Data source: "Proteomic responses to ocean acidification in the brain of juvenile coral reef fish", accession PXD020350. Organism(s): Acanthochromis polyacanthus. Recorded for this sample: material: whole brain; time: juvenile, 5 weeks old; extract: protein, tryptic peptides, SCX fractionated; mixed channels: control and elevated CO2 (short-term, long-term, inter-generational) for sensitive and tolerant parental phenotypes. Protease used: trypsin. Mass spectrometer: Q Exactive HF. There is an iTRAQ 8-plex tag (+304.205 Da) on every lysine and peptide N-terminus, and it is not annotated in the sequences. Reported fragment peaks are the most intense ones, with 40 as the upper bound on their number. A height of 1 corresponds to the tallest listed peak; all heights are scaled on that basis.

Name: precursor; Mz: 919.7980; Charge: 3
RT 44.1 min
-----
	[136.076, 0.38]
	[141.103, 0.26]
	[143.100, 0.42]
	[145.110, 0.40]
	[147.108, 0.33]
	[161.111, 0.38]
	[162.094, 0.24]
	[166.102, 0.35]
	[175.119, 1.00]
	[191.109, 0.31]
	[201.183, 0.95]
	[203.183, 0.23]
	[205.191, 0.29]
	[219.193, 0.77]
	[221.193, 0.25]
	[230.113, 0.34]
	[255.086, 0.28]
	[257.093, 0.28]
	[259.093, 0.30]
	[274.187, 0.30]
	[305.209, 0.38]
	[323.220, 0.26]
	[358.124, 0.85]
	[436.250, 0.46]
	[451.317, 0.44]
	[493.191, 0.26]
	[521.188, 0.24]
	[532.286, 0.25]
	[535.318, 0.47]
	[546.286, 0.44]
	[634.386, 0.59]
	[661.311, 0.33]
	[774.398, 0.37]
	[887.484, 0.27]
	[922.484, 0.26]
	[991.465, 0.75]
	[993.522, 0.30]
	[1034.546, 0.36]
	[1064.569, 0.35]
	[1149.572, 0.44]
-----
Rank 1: MVVSNSAATQSDIDFLIDEIER
ID confidence: 99%
Mods: only the fixed ones; Precursor mass error: -4.5 ppm; Explained intensity: 39%; Bonds covered: 13 of 21; Neutral mass: 2756.372 Da; Residues whose order the peaks leave open: S4-S6, T9-I13, E19-E21
Peaks accounted for:
y1	175.119
y4	546.286
y5	661.311
y6	774.398
y7	887.484
y8	1034.546
y9	1149.572
b1	436.250
b2	535.318
b3	634.386
b6	922.484
b7	993.522
b8	1064.569
int. SAA	230.113
intact tag	305.209